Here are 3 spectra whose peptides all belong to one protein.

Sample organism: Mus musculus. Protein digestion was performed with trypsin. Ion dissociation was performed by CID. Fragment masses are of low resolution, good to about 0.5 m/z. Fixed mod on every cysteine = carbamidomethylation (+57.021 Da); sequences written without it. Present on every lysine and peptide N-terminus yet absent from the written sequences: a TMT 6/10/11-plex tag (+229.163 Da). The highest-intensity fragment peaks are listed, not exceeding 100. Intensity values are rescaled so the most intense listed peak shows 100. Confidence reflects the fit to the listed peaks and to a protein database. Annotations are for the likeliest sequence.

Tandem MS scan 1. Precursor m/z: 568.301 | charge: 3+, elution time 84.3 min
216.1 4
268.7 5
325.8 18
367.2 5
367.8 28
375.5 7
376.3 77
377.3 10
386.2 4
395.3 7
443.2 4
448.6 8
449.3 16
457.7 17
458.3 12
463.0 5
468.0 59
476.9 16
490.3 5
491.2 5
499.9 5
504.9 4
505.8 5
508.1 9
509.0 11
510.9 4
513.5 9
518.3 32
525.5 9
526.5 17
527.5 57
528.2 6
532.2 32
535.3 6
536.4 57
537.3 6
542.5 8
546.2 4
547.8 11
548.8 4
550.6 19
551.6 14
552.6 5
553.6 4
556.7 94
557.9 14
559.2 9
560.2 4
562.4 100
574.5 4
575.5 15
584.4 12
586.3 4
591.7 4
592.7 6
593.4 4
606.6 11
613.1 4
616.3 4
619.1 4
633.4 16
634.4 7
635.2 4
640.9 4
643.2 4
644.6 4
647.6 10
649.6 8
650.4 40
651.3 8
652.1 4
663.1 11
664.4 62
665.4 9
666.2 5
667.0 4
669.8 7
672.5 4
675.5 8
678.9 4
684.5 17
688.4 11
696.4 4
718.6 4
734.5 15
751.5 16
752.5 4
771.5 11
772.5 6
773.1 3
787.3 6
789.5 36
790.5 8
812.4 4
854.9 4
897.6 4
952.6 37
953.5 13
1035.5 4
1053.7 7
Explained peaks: 376.3: y1 +K; 536.4: y2 +C; 650.4: y3 +N; 325.8: y3²⁺; 751.5: y4 +T; 457.7: y5²⁺ +Y; 789.5: b5; 395.3: b5²⁺; 952.6: b6 +Y; 476.9: b6²⁺; 1053.7: b7 +T; 527.5: b7²⁺; 584.4: b8²⁺ +N; 664.4: b9²⁺ +C; 633.4: y3-NH3; 734.5: y4-NH3; 771.5: b5-H2O; 468.0: b6-H2O²⁺; 518.3: y2-H2O or b7-H2O²⁺; 575.5: b8-H2O²⁺ or b3; 562.4: parent-H2O³⁺; 377.3: y1 13C; 537.3: y2 13C; 634.4: y3-NH3 13C; 651.3: y3 13C; 752.5: y4 13C; 772.5: b5-H2O 13C; 790.5: b5 13C; 953.5: b6 13C
Sequence: VMDLTYTNCK, 99%

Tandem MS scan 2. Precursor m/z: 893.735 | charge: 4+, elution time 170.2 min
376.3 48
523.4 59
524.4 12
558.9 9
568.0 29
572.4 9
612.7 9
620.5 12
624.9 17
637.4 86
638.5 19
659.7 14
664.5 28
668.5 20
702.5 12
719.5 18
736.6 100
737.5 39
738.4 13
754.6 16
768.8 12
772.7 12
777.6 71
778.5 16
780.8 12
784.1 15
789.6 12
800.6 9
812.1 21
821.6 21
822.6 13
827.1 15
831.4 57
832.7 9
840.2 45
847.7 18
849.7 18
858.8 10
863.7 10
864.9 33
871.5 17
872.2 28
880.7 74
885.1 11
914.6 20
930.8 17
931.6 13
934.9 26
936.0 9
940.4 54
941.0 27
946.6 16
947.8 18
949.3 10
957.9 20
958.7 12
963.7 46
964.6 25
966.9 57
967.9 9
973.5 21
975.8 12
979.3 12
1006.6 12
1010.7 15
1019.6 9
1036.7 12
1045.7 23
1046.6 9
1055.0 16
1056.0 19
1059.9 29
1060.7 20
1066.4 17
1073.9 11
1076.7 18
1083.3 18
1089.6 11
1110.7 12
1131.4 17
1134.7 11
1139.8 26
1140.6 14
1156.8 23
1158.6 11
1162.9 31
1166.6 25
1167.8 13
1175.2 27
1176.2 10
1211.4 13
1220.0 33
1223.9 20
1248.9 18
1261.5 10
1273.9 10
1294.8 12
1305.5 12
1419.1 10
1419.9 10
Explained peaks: 376.3: y1 +K; 523.4: y2 +F; 637.4: y3 +N; 736.6: y4 +V; 849.7: y5 +I; 963.7: y6 +N; 1076.7: y7 +L; 1223.9: y8 +F; 1294.8: y9 +A; 847.7: y14²⁺; 947.8: y16²⁺ +VT; 1162.9: y20²⁺; 1220.0: y21²⁺ +N; 664.5: b4; 777.6: b5 +L; 1006.6: b7 +DN; 1134.7: b8 +Q; 840.2: b13²⁺; 940.4: b15²⁺ +VT; 975.8: b16²⁺ +A; 1083.3: b19²⁺ +SAG; 1139.8: b20²⁺ +I; 1175.2: b21²⁺ +A; 1248.9: b22²⁺ +F; 1305.5: b23²⁺ +L; 719.5: y4-NH3; 946.6: y6-NH3; 880.7: b14-H2O²⁺; 524.4: y2 13C; 638.5: y3 13C; 737.5: y4 13C; 778.5: b5 13C; 964.6: y6 13C
Sequence: SSFLLDNQNSQNTVTASAGIAFLNIVNFK, 99%

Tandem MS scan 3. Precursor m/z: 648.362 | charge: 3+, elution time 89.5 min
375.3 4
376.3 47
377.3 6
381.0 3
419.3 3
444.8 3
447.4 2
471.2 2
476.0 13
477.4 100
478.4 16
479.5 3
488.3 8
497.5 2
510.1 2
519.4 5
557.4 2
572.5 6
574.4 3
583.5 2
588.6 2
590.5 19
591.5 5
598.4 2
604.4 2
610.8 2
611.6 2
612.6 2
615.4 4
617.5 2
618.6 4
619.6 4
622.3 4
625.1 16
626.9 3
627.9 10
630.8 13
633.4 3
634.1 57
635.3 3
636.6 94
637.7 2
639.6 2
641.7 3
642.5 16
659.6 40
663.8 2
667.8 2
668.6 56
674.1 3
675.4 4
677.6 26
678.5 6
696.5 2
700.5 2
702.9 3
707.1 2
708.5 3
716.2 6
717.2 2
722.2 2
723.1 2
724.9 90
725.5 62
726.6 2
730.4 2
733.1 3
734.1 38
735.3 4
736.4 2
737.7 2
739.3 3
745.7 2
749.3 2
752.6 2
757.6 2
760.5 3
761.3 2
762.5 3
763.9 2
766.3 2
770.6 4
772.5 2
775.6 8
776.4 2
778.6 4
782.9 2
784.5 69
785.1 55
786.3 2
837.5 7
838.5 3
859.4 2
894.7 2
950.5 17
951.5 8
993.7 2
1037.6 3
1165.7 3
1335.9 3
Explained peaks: 376.3: y1 +K; 477.4: y2 +T; 590.5: y3 +L; 778.6: y5 +TS; 837.5: b5; 950.5: b6 +I; 476.0: b6²⁺; 1037.6: b7 +S; 519.4: b7²⁺; 1165.7: b8 +Q; 634.1: b9²⁺ +T; 734.1: b11²⁺ +SL; 784.5: b12²⁺ +T; 572.5: y3-H2O; 760.5: y5-H2O; 625.1: b9-H2O²⁺; 668.6: b10-H2O²⁺; 724.9: b11-H2O²⁺; 677.6: y4 or b10²⁺; 642.5: parent-H2O³⁺; 377.3: y1 13C; 478.4: y2 13C; 591.5: y3 13C; 838.5: b5 13C; 951.5: b6 13C
Sequence: VETDYISQTSLTK, 99%

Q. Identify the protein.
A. Macrophage-expressed gene 1 protein (Mpeg1, A1L314).

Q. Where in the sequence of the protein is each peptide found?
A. VMDLTYTNCK (62-71), SSFLLDNQNSQNTVTASAGIAFLNIVNFK (223-251), VETDYISQTSLTK (252-264).

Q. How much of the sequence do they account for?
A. 52/713 residues (7%).